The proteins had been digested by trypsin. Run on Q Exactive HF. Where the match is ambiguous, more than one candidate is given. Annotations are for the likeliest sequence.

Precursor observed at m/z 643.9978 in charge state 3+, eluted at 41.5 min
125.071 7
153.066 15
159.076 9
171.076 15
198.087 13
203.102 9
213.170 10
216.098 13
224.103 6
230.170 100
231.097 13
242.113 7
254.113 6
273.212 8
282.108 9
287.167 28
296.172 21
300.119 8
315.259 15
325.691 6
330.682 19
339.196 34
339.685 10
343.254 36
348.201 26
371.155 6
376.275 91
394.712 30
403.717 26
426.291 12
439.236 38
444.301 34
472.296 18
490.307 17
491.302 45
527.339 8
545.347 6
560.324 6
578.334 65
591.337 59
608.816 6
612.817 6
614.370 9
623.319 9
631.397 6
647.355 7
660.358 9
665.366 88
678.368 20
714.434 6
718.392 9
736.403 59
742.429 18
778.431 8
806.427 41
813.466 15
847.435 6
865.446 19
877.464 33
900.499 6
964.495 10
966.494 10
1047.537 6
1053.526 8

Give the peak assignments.
y1+ +K[TMT6plex] (376.275), y2+ +D (491.302), y3+ +S (578.334), y4+ +S (665.366), y5+ +A (736.403), y6+ +E (865.446), y7+ +T (966.494), y8+ +S (1053.526), b1+ +[TMT6plex]-L (343.254), b2+ +T (444.301), b3+ +M[Oxidation] (591.337), b4+ +S (678.368), b5+ +Q (806.427), b6+ +A (877.464), b7+ +S (964.495), y3-H2O+ (560.324), y4-H2O+ (647.355), y5-H2O+ (718.392), y6-H2O+ (847.435), b2-H2O+ (426.291), b3-CH4SO+ (527.339), b4-CH4SO+ (614.370), b4-H2O+ (660.358), b5-CH4SO+ (742.429), b6-CH4SO+ (813.466), b7-CH4SO+ (900.499), b8-H2O+ (1047.537), a1+ (315.259), a5+ (778.431), internal AS (159.076), internal SQ-H2O (198.087), internal TE-CO (203.102), internal SQ (216.098), internal TE (231.097), tag ion (230.170)

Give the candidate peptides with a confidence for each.
[TMT6plex]-LTM[Oxidation]SQASTEASSDK[TMT6plex] - 99%

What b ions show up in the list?
b1, b2, b3, b4, b5, b6 and b7.